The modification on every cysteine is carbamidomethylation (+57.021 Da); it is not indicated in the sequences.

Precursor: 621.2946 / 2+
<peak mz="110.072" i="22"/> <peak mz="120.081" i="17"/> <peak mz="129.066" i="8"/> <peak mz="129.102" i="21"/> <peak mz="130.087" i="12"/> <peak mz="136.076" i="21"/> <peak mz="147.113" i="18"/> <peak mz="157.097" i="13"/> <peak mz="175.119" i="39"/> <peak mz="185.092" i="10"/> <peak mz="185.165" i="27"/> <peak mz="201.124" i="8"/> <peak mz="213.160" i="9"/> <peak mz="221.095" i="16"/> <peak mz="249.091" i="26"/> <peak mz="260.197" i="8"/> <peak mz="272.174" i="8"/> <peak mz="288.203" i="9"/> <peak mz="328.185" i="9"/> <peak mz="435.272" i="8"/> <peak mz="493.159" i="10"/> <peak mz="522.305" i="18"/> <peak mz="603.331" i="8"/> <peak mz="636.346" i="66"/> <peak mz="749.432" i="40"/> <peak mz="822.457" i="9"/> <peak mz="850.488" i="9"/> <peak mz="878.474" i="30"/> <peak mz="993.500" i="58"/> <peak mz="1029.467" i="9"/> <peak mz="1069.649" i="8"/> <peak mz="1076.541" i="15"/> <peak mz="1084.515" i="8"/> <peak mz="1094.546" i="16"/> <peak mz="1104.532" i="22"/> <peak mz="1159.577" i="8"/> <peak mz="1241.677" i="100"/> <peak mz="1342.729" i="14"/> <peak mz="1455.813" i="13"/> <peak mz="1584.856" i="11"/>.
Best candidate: M(ox)TDEINSFLR
How sure: 99%
PTMs: oxidation on M1 | Calculated mass: 1240.5758 Da | Precursor error: -0.9 ppm | Order not fixed by the main ion series: none
Peak labels:
120.081  imm(F)
175.119  y1
185.092  b2-CH4SO
221.095  a2
249.091  b2
288.203  y2
435.272  y3
493.159  b4
522.305  y4
636.346  y5
749.432  y6
878.474  y7
993.500  y8
1076.541  y9-H2O
1094.546  y9

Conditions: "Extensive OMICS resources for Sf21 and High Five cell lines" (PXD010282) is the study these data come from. Species in the dataset: Spodoptera frugiperda and Trichoplusia ni. Sample conditions: strain: Sf21; material: cells; extract: tryptic peptides, high pH reversed-phase prefractionated; method: MaxQuant Andromeda peak list, HCD FTMS. Proteolysis: trypsin. Where isotope peaks gave a fragment's charge, it was converted to its singly charged m/z.